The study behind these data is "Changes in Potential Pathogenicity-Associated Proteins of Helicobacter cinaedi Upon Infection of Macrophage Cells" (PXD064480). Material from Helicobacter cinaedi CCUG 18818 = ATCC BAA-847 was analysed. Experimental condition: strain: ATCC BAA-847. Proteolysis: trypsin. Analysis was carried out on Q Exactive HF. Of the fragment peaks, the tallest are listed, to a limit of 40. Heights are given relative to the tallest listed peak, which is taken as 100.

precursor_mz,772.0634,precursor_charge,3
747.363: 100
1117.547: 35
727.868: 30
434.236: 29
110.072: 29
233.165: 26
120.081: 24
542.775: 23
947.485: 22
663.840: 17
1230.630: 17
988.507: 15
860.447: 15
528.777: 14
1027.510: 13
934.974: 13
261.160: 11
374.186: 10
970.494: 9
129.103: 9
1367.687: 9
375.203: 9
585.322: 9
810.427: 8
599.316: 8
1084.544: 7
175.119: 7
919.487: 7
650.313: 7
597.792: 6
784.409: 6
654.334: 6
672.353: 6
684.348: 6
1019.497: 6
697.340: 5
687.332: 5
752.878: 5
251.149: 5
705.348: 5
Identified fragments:
y(1) +R: 175.119
y(4) +STA: 434.236
y(6) +TD: 650.313
y(7) +P: 747.363
y(7)++: 374.186
y(8) +I: 860.447
y(9) +Q: 988.507
y(10) +E: 1117.547
y(11) +I: 1230.630
y(12) +H: 1367.687
y(12)++: 684.348
y(13)++ +H: 752.878
y(16)++ +HNL: 934.974
y(17)++ +A: 970.494
y(18)++ +N: 1027.510
b(2) +FL: 261.160
b(3) +N: 375.203
b(6) +AHN: 697.340
b(7) +L: 810.427
b(8) +H: 947.485
b(9) +H: 1084.544
b(9)++: 542.775
b(10)++ +I: 599.316
b(11)++ +E: 663.840
b(12)++ +Q: 727.868
b(13)++ +I: 784.409
a(2): 233.165
a(8): 919.487
internal LH: 251.149
immonium H: 110.072
immonium F: 120.081
Sequence: FLNAHNLHHIEQIPTDSTAR (99%)
Formula: C101H156N32O31
Theoretical neutral mass: 2313.1614 Da
Precursor error: +3.0 ppm
Share of listed intensity explained: 89%
Bonds covered: 14 of 19
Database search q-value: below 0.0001
Precursor neutral mass: 2313.168 Da
Order not fixed by the main ion series: F1-L2, H5-N6, T15-D16, S17-A19